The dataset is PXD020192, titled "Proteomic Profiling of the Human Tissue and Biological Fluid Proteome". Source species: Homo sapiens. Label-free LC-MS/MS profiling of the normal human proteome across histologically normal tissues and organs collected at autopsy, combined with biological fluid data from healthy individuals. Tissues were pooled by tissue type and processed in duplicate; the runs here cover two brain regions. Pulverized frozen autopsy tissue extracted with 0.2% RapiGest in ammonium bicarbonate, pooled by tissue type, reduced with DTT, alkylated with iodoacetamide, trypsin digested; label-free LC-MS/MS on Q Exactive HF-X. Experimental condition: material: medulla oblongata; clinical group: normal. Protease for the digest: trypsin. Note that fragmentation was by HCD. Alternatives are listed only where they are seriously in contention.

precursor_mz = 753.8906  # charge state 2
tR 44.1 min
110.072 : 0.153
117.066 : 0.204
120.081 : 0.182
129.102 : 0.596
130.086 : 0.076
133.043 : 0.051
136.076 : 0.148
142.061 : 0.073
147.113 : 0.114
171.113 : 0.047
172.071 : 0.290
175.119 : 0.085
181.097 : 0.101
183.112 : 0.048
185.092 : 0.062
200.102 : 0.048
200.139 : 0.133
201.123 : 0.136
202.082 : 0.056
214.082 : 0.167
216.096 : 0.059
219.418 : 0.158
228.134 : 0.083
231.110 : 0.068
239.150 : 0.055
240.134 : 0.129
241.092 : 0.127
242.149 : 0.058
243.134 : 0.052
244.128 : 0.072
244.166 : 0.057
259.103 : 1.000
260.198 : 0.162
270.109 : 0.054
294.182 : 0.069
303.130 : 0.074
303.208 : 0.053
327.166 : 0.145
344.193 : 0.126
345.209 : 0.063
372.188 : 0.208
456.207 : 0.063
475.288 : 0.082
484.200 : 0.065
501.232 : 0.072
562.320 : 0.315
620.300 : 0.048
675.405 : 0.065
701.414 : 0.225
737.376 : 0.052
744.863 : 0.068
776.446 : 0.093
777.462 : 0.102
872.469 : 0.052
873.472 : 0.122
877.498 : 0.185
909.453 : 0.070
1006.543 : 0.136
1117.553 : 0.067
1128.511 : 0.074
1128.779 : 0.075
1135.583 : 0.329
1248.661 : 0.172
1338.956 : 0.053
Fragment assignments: 260.198 is y2, 475.288 is y4, 562.320 is y5, 675.405 is y6, 776.446 is y7, 877.498 is y8, 1006.543 is y9, 1135.583 is y10, 1248.661 is y11, 259.103 is b2, 372.188 is b3, 501.232 is b4, 241.092 is b2-H2O, 484.200 is b4-NH3, 117.066 is a1, 231.110 is a2, 344.193 is a3, 183.112 is internal IS-H2O, 200.139 is internal NI-CO, 201.123 is internal IS, 216.096 is internal SQ, 228.134 is internal NI, 243.134 is internal IE, 303.130 is internal SSQ
Assignment: (+57.02)-SNIEETTISSQKI
P(correct): 70%
Other contenders: another sequence or form - 30%